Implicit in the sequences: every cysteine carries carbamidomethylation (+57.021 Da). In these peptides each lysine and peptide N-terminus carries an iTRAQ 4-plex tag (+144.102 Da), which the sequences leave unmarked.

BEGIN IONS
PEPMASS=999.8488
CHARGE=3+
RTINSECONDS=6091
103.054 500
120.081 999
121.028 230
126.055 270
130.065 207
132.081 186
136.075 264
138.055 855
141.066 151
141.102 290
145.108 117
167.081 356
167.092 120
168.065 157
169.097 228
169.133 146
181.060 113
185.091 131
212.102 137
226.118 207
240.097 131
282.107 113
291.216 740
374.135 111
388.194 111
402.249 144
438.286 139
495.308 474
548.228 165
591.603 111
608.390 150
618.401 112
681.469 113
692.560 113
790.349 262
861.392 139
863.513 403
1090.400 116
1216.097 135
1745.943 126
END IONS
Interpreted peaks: 291.216 = y1 | 438.286 = y2 | 495.308 = y3 | 608.390 = y4 | 863.513 = y7 | 388.194 = b2 | 548.228 = b3 | 790.349 = b5 | 861.392 = b6 | 120.081 = immonium F | 145.108 = tag ion
Hits: {"NECLEAGTLFQDPSFPAIPSALGFK": "fairly confident"}
Modified residues: only the fixed ones
Chemical formula: C131[13C]6H209N31[15N]2O40S
Calculated mass: 2996.5197 Da
Matched intensity: 39%
Backbone bonds with an ion: 9 of 24
Source protein: Calpain-2 catalytic subunit (CAPN2, P17655)
Location: 37-61
Protein's organism: Homo sapiens

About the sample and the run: The sample material stems from Homo sapiens. Recorded for this sample: material: brain vessel tissue; groups in itraq mix: control and three intracranial aneurysm subgroups (pooled). The protease here was trypsin. Note that the data were acquired on LTQ Orbitrap with HCD fragmentation.